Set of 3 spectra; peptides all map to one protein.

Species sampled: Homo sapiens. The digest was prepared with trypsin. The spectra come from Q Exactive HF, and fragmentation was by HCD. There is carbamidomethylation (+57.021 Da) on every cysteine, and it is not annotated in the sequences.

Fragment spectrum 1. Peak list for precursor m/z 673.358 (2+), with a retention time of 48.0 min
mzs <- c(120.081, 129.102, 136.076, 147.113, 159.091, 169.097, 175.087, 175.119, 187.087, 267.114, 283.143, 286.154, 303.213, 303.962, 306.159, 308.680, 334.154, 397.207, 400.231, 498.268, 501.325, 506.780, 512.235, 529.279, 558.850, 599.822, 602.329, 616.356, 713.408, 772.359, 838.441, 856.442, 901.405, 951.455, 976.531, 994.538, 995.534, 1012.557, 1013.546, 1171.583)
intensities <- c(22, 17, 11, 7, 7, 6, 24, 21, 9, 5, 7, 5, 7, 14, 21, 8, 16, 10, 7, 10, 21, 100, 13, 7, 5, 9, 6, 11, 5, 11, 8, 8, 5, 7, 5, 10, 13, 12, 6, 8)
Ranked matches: {"FWPAIDDGLRR": "99%"}
Annotated peaks: {"y9++": 506.780, "imm(F)": 120.081, "a2+": 306.159, "y4+": 501.325, "y1+": 175.119, "b2+": 334.154, "internal-PAIDD": 512.235, "y9-NH3+": 995.534, "y9+": 1012.557, "y5+": 616.356, "y9-NH3++": 498.268, "y9-H2O+": 994.538, "internal-PAID": 397.207, "y10++": 599.822, "y5++": 308.680, "b10+": 1171.583, "imm(W)": 159.091, "internal-PA": 169.097}

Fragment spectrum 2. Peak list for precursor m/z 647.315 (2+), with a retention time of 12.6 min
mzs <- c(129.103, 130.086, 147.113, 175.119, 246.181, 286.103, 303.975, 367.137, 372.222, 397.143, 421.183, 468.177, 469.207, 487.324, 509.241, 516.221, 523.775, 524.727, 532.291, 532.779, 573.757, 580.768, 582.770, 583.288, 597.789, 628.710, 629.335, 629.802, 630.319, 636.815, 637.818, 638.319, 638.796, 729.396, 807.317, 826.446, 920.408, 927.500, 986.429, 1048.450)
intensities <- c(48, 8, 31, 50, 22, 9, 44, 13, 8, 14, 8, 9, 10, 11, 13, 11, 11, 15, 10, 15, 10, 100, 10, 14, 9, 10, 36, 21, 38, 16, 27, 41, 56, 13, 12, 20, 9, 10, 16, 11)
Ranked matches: {"DNHTHSDIQVK": "99%"}
Annotated peaks: {"parent-NH3++": 638.796, "y1-H2O+": 129.103, "parent-H2O++": 638.319, "y1+": 147.113, "y2+": 246.181, "y7+": 826.446, "b9++": 524.727, "y9++": 532.779, "b3+": 367.137, "b7+": 807.317, "b9-NH3++": 516.221, "y9-H2O++": 523.775, "b9+": 1048.450, "y4+": 487.324, "y8+": 927.500, "b4+": 468.177, "y1-NH3+": 130.086}

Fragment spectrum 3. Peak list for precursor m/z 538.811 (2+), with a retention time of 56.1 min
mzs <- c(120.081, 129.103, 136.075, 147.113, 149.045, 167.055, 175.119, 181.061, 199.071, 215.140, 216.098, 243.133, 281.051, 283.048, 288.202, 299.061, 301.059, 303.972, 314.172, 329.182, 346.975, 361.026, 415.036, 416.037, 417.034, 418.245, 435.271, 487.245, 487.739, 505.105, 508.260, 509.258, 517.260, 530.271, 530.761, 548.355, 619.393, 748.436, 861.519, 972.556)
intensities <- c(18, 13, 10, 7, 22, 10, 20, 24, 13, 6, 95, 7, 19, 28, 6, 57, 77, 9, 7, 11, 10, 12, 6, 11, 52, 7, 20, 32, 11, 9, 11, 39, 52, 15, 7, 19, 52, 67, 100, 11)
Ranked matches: {"SQLEAIFLR": "99%"}
Annotated peaks: {"y7+": 861.519, "b2+": 216.098, "y6+": 748.436, "y5+": 619.393, "y1+": 175.119, "y3+": 435.271, "y4+": 548.355, "imm(F)": 120.081, "b2-NH3+": 199.071, "b3+": 329.182, "y8-NH3+": 972.556, "internal-LE": 243.133, "y3-NH3+": 418.245, "internal-LEA": 314.172, "internal-LE-CO": 215.140, "y2+": 288.202}

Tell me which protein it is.
5'-3' exonuclease PLD3 (PLD3, Q8IV08).

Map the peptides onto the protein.
FWPAIDDGLRR (341-351), DNHTHSDIQVK (386-396), SQLEAIFLR (458-466).

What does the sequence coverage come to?
31/490 residues (6%).